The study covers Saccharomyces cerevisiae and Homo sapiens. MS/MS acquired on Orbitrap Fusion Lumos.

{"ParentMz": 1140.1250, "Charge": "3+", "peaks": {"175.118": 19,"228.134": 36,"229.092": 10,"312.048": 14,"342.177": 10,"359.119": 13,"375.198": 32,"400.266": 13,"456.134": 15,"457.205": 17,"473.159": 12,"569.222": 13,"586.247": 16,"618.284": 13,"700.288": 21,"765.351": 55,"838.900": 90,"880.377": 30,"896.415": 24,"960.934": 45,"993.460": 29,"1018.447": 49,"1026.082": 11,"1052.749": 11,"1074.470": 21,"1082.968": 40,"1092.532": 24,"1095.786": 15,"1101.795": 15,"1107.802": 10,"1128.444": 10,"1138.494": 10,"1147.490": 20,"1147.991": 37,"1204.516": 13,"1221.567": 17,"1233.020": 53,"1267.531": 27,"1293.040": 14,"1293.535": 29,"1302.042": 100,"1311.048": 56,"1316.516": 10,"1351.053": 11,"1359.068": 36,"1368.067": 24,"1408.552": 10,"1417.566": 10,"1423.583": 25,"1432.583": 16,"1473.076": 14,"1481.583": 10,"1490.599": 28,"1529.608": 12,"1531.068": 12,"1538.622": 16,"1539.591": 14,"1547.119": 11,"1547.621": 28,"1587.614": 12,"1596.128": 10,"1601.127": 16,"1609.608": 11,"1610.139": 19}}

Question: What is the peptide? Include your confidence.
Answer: INNDENSS[Phospho]GNEEDEDGNRQEVLDFQDAER [95%]

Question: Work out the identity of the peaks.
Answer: 175.118 y1, 228.134 b2, 229.092 internal NN, 342.177 b3, 359.119 internal NDE, 375.198 y3, 457.205 b4, 473.159 internal NNDE, 569.222 b5-NH3, 586.247 b5, 618.284 y5, 700.288 b6, 765.351 y6, 838.900 y14²⁺, 880.377 y7, 896.415 y15²⁺, 960.934 y16²⁺, 993.460 y8, 1018.447 y17²⁺, 1082.968 y18²⁺, 1092.532 y9, 1138.494 y19-H2O²⁺, 1147.490 y19²⁺, 1147.991 y19²⁺ 13C, 1204.516 y20²⁺, 1221.567 y10, 1233.020 y21²⁺, 1267.531 y22-H3PO4²⁺, 1311.048 y23-H3PO4²⁺, 1316.516 y22²⁺, 1368.067 y24-H3PO4²⁺, 1408.552 y24-NH3²⁺, 1432.583 y25-H3PO4²⁺, 1473.076 y25-NH3²⁺, 1481.583 y25²⁺, 1547.119 y27-H3PO4²⁺, 1547.621 y27-H3PO4²⁺ 13C, 1587.614 y27-NH3²⁺, 1596.128 y27²⁺

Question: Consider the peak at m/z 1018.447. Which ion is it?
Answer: m/z 1018.447 corresponds to y17²⁺, i.e. the last 17 residues (DEDGNRQEVLDFQDAER), charge 2+.

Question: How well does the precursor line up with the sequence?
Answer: We calculate m/z 1140.1240, so the error is +0.9 ppm.

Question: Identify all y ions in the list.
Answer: y1, y3, y5, y6, y7, y8, y9, y10, y14, y15, y16, y17, y18, y19, y20, y21, y22, y25 and y27.